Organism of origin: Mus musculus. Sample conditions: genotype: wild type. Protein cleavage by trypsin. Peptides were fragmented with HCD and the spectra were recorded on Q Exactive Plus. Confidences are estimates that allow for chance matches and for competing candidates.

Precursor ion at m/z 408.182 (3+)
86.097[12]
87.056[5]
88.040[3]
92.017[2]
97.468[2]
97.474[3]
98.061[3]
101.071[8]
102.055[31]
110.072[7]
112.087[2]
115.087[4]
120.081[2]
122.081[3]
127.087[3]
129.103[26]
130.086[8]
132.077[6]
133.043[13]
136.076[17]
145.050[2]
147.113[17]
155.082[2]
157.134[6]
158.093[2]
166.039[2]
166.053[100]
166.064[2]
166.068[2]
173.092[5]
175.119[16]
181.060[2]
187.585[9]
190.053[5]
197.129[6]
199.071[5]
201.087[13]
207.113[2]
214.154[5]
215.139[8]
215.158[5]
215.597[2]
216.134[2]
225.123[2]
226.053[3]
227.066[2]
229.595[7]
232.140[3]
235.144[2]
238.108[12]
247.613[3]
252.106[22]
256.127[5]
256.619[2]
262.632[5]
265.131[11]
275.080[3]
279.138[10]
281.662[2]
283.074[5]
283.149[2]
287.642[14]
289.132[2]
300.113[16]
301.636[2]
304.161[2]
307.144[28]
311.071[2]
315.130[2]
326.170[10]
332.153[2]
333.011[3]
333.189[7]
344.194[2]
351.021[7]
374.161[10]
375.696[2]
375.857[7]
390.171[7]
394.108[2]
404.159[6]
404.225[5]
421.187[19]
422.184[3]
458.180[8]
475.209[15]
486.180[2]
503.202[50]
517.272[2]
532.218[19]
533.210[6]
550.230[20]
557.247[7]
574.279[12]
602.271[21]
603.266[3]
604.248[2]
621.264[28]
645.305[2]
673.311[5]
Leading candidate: [+57.0215]-C[+57.0215]REVAENC[+57.0215]K 75%
Fragment annotation:
* 87.06 = Imm-N
* 102.06 = Imm-E
* 112.09 = Imm-R-NH3
* 129.10 = y1-H2O
* 130.09 = y1-NH3
* 133.04 = Imm-C(cam)
* 147.11 = y1
* 187.59 = b2++
* 252.11 = b3++
* 289.13 = y2-H2O
* 301.64 = b4++
* 307.14 = y2
* 315.13 = internal-AEN
* 374.16 = b2
* 404.16 = y3-NH3
* 421.19 = y3
* 475.21 = a3
* 486.18 = b3-NH3
* 503.20 = b3
* 532.22 = y4-H2O
* 550.23 = y4
* 574.28 = a4
* 602.27 = b4
* 621.26 = y5
* 673.31 = b5